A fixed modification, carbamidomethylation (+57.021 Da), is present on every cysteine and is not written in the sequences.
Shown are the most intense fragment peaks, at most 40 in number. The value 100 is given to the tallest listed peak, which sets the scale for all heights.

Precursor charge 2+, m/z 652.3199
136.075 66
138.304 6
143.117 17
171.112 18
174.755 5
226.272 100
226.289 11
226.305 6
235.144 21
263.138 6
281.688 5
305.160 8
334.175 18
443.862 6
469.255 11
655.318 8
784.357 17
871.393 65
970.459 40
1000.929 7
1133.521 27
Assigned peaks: y3 = 469.26; y5 = 655.32; y6 = 784.36; y7 = 871.39; y8 = 970.46; y9 = 1133.52; b2 = 171.11; b3 = 334.18; y2-NH3 = 305.16; a2 = 143.12; int(VY-CO) = 235.14; int(VY) = 263.14; imm. Y = 136.08
Matches:
  AVYVSEADFFR 0.99
Molecular formula: C61H86N14O18 | Calculated monoisotopic mass: 1302.6245 Da | Precursor mass error: +0.6 ppm | Bond coverage: 6 of 10 | Measured neutral mass: 1302.625 Da | Residues whose order the peaks leave open: A1-V2, A7-D8, F9-R11

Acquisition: Organisms in this study: Synechocystis sp. PCC 6803 and Chlamydomonas reinhardtii. Sample details: extract: co-immunoprecipitation eluate, in-gel trypsin digest. Digestion enzyme: trypsin. Peptide fragmentation: HCD.